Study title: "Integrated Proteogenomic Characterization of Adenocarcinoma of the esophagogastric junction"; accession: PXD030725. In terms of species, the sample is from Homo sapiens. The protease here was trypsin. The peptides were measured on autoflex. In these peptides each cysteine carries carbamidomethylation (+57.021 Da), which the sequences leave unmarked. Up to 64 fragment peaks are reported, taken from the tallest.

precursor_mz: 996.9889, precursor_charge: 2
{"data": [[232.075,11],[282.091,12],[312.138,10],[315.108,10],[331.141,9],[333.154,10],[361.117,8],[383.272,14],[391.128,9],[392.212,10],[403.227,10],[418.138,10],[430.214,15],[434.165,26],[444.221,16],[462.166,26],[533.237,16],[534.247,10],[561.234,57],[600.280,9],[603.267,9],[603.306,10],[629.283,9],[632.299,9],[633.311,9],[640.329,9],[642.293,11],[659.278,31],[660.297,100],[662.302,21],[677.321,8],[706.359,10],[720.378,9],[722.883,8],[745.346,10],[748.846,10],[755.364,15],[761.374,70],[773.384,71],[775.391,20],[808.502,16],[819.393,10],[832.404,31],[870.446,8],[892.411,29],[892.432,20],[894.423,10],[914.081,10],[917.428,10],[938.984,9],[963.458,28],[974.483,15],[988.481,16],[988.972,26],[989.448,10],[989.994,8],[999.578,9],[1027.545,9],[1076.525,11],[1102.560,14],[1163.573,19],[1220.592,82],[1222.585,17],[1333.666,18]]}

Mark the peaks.
y5 at 603.306, y7 at 761.374, y8 at 892.411, y9 at 963.458, y10 at 1076.525, y11 at 1163.573, y12 at 1220.592, y13 at 1333.666, b3 at 391.128, b4 at 462.166, b5 at 561.234, b6 at 660.297, b7 at 773.384, b9 at 917.428, b6-H2O at 642.293, b7-H2O at 755.364, a5 at 533.237, p-NH3 2+ at 988.481, internal-CA at 232.075, internal-CAV at 331.141, internal-ECA at 361.117

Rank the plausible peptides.
  TECAVVLGSLAMGTENNVK 99%